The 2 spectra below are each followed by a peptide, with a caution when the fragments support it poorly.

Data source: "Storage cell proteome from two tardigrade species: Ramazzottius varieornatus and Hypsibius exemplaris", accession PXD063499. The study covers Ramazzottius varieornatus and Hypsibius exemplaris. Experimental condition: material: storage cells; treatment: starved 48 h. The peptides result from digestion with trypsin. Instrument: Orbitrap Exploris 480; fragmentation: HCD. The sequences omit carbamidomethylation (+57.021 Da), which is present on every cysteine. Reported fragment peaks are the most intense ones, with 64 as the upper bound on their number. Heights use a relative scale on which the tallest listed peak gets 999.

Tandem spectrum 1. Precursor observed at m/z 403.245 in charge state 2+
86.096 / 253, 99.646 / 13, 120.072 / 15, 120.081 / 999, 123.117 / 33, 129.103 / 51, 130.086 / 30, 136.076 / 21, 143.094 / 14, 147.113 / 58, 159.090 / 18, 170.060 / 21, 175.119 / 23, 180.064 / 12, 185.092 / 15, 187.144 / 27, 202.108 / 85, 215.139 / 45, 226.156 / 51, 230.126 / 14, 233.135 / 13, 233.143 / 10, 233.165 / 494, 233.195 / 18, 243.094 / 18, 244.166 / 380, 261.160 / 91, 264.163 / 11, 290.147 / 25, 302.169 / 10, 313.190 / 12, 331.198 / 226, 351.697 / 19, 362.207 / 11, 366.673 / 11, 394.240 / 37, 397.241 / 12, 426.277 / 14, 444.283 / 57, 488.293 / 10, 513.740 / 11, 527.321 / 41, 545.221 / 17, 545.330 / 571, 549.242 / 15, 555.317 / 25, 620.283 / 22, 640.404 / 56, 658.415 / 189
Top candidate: FLTLSPK, low, 60%; alternatively FLTISPK, very low, 35%
Ion assignments for the leading candidate:
86.096 / 253 [imm L/I], 99.646 / 13 [?], 120.072 / 15 [?], 120.081 / 999 [imm F], 123.117 / 33 [?], 129.103 / 51 [y1-H2O], 130.086 / 30 [y1-NH3], 136.076 / 21 [?], 143.094 / 14 [?], 147.113 / 58 [y1], 159.090 / 18 [?], 170.060 / 21 [?], 175.119 / 23 [?], 180.064 / 12 [?], 185.092 / 15 [internal SP], 187.144 / 27 [internal LT-CO], 202.108 / 85 [?], 215.139 / 45 [internal LT], 226.156 / 51 [y2-H2O], 230.126 / 14 [?], 233.135 / 13 [?], 233.143 / 10 [?], 233.165 / 494 [a2], 233.195 / 18 [?], 243.094 / 18 [?], 244.166 / 380 [y2], 261.160 / 91 [b2], 264.163 / 11 [y5-H2O²⁺], 290.147 / 25 [?], 302.169 / 10 [internal TLS], 313.190 / 12 [y3-H2O], 331.198 / 226 [y3], 351.697 / 19 [?], 362.207 / 11 [b3], 366.673 / 11 [?], 394.240 / 37 [parent-H2O²⁺], 397.241 / 12 [?], 426.277 / 14 [?], 444.283 / 57 [y4], 488.293 / 10 [?], 513.740 / 11 [?], 527.321 / 41 [y5-H2O], 545.221 / 17 [?], 545.330 / 571 [y5], 549.242 / 15 [?], 555.317 / 25 [?], 620.283 / 22 [?], 640.404 / 56 [y6-H2O], 658.415 / 189 [y6]

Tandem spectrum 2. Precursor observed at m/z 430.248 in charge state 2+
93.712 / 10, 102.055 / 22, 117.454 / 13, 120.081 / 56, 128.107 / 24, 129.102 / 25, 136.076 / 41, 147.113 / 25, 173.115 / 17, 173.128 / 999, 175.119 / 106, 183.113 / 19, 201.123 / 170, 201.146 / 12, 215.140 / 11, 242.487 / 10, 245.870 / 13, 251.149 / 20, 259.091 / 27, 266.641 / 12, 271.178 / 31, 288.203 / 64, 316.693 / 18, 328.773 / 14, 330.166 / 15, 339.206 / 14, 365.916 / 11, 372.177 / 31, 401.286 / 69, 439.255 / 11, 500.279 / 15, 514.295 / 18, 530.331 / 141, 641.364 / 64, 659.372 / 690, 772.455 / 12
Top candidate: SLELELR, low, 45%; alternatively SIELEIR, low, 45%
Ion assignments for the leading candidate:
93.712 / 10 [?], 102.055 / 22 [imm E], 117.454 / 13 [?], 120.081 / 56 [?], 128.107 / 24 [?], 129.102 / 25 [?], 136.076 / 41 [?], 147.113 / 25 [?], 173.115 / 17 [?], 173.128 / 999 [a2], 175.119 / 106 [y1], 183.113 / 19 [b2-H2O], 201.123 / 170 [b2], 201.146 / 12 [?], 215.140 / 11 [?], 242.487 / 10 [?], 245.870 / 13 [?], 251.149 / 20 [?], 259.091 / 27 [?], 266.641 / 12 [?], 271.178 / 31 [y2-NH3], 288.203 / 64 [y2], 316.693 / 18 [?], 328.773 / 14 [?], 330.166 / 15 [b3], 339.206 / 14 [?], 365.916 / 11 [?], 372.177 / 31 [internal ELE], 401.286 / 69 [?], 439.255 / 11 [?], 500.279 / 15 [?], 514.295 / 18 [?], 530.331 / 141 [y4], 641.364 / 64 [y5-H2O], 659.372 / 690 [y5], 772.455 / 12 [y6]